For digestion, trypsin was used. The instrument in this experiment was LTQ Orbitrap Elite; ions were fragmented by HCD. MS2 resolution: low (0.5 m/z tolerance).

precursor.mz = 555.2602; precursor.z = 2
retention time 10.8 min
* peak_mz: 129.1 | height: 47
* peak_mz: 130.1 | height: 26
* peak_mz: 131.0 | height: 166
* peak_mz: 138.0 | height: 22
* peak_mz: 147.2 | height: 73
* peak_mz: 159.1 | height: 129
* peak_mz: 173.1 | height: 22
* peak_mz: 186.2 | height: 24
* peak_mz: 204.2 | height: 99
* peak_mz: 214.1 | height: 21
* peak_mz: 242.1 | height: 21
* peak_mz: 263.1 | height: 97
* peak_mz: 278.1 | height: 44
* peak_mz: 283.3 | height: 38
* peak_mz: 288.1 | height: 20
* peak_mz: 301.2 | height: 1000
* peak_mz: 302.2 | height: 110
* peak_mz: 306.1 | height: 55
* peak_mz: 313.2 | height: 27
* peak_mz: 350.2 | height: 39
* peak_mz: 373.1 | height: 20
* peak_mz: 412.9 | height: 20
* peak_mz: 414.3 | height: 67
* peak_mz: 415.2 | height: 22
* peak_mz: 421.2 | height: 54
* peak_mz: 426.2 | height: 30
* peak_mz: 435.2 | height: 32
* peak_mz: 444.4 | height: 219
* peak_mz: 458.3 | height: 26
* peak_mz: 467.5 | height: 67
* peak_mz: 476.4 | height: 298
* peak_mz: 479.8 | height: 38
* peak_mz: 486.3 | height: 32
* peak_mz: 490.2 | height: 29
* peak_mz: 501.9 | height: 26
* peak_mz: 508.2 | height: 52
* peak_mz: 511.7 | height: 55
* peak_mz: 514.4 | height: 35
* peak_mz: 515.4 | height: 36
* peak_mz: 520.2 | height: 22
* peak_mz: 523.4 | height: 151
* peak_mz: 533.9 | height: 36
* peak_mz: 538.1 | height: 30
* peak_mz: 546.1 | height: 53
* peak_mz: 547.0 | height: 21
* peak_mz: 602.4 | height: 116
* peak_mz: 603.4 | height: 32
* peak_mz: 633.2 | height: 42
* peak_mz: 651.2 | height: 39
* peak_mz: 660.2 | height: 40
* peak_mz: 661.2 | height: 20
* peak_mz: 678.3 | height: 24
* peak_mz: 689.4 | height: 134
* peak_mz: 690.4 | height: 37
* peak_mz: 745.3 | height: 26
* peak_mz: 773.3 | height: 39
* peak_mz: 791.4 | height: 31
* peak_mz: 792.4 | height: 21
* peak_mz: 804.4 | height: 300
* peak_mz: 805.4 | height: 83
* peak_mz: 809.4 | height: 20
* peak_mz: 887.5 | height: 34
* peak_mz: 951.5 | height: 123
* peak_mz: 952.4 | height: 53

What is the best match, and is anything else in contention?
SAM(ox)DSSTLPGK
Chance of being right: 99%

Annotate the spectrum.
129.1 -> y1-H2O | 131.0 -> a2 | 147.2 -> y1 | 159.1 -> b2 | 186.2 -> y2-H2O | 204.2 -> y2 | 278.1 -> a3 | 283.3 -> y3-H2O | 288.1 -> b3-H2O | 301.2 -> y3 | 306.1 -> b3 | 414.3 -> y4 | 415.2 -> y4 isotope | 421.2 -> b4 | 476.4 -> y9++ | 490.2 -> b5-H2O | 508.2 -> b5 | 515.4 -> y5 | 602.4 -> y6 | 603.4 -> y6 isotope | 678.3 -> b7-H2O | 689.4 -> y7 | 690.4 -> y7 isotope | 791.4 -> b8-H2O | 792.4 -> b8-H2O isotope | 804.4 -> y8 | 805.4 -> y8 isotope | 809.4 -> b8 | 951.5 -> y9 | 952.4 -> y9 isotope

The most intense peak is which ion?
Ion: y3. m/z: 301.2. Corresponds to the last 3 residues (PGK), charge 1+.